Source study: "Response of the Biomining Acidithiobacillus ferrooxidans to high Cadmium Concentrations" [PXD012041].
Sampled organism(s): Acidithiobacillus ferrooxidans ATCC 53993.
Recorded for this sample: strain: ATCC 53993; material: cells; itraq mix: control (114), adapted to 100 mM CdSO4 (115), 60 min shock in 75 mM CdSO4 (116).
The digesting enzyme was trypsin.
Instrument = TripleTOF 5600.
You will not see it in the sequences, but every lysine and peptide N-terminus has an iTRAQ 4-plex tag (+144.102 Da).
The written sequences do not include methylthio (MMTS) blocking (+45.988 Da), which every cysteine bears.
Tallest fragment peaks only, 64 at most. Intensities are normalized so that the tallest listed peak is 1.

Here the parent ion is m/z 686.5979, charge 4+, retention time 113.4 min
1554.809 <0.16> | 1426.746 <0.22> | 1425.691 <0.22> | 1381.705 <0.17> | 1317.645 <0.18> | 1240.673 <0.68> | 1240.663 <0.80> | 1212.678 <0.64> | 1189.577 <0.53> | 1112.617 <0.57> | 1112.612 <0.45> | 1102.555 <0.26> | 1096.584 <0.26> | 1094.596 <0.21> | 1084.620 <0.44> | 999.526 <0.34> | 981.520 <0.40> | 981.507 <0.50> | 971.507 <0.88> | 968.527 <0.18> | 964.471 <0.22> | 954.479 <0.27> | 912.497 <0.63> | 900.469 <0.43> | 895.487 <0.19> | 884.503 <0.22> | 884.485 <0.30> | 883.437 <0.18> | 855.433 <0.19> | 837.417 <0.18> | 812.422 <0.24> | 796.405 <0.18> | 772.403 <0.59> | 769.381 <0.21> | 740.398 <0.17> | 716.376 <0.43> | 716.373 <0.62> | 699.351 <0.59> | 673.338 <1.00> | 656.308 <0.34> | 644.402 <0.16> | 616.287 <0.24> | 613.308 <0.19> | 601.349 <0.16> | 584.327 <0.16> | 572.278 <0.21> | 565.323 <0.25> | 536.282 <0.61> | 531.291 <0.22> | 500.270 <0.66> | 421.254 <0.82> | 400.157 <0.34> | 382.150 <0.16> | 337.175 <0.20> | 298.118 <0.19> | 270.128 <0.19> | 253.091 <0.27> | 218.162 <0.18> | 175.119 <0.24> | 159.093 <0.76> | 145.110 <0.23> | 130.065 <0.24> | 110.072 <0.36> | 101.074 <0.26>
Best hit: TAQRDPVSLQWQSMAQVHDFVR
Match probability: 99%
Modified residues: only the fixed ones | Molecular formula: C117[13C]3H187N36[15N]O35S | Monoisotopic mass: 2742.3782 Da | Mass error: -5.7 ppm | Intensity explained: 68% | Bonds covered: 16 of 21 | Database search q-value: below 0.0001 | Taxon: Acidithiobacillus ferrooxidans | Residues whose order the peaks leave open: T1-R4, P6-V7, F20-V21
Peak identities: 175.12: y1; 421.25: y3; 536.28: y4; 673.34: y5; 337.18: y5^2; 772.40: y6; 900.47: y7; 971.51: y8; 1102.56: y9; 1189.58: y10; 1317.65: y11; 601.35: b4; 716.38: b5; 912.50: b7; 999.53: b8; 500.27: b8^2; 1112.62: b9; 1240.67: b10; 1426.75: b11; 1554.81: b12; 656.31: y5-NH3; 883.44: y7-NH3; 954.48: y8-NH3; 584.33: b4-NH3; 699.35: b5-NH3; 796.41: b6-NH3; 895.49: b7-NH3; 981.52: b8-H2O; 1094.60: b9-H2O; 812.42: b13-H2O^2; 218.16: a1; 884.50: a7; 1084.62: a9; 1212.68: a10; 253.09: HD internal; 110.07: imm H; 159.09: imm W; 145.11: tag ion